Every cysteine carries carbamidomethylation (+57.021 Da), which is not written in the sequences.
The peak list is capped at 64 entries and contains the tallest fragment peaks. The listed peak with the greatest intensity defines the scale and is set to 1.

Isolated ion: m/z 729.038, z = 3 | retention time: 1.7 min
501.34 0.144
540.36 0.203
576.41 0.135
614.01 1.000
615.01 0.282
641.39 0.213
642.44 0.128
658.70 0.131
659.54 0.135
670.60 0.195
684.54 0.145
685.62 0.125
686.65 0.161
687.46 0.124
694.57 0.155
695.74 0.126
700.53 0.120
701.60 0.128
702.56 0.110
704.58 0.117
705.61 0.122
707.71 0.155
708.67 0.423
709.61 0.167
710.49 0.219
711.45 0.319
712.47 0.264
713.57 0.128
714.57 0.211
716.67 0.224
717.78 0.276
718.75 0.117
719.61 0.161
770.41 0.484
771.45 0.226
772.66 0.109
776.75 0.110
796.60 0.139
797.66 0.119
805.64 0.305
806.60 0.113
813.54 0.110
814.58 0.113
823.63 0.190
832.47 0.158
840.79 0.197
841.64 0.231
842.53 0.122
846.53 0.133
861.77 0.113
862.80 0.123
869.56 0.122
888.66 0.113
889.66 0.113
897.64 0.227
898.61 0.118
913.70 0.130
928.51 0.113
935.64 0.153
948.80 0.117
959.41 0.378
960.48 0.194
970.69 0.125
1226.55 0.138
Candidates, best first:
- YEVIAGVNIPM(ox)LVETFM(ox)AR [99%]
Mods: oxidation on M11 and oxidation on M17
Molecular formula: C98H157N23O29S2
Calculated monoisotopic mass: 2184.0959 Da
Matched intensity: 38%
Cleavages seen: 8 of 18
Observed mass: 2184.092 Da
Residues the ladder does not order: Y1-A5, G6-N8, P10-L12, F16-M17, A18-R19
Ion assignments: y4 at 540.36; y5 at 641.39; y6 at 770.41; y7 at 869.56; y10 at 1226.55; y10 2+ at 614.01; y11 2+ at 670.60; y14 2+ at 805.64; b5 at 576.41; b8 at 846.53; b9 at 959.41; b13 2+ at 708.67; b15 2+ at 823.63; b17 2+ at 970.69; y6 13C at 771.45; b9 13C at 960.48

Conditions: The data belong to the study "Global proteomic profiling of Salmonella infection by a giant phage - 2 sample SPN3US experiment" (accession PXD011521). Proteins were cut into peptides with trypsin. Measurements were performed with LTQ Orbitrap Velos as the instrument. Low-resolution MS/MS; allow 0.5 m/z on fragment masses.